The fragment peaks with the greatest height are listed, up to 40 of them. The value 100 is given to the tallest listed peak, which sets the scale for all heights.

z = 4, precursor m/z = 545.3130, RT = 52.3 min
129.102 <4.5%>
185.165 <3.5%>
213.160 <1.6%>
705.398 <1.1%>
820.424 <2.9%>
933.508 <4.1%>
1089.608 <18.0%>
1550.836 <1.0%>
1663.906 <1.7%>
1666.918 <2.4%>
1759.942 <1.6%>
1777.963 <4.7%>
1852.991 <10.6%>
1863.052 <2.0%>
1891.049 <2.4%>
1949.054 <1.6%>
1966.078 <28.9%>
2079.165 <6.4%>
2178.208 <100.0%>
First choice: VLLGETGKEKLPRYYKNIG 60%
Observed mass: 2177.223 Da
Assignments:
a2: 185.165
b2: 213.160
y14: 1666.918
y15-H2O: 1777.963
y16: 1852.991
y17-NH3: 1949.054
y17: 1966.078
y18: 2079.165

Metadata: In terms of species, the sample is from Homo sapiens. Experimental condition: run type: fraction series; strain: SK-N-MC expressing HLA-A*02:01; material: cells; health: Ewing sarcoma; treatment: untreated; extract: HLA class I peptides (bb7.2 immunoprecipitation); fraction: 10. The peptides were measured without protease digestion. Spectrometer: Orbitrap Fusion.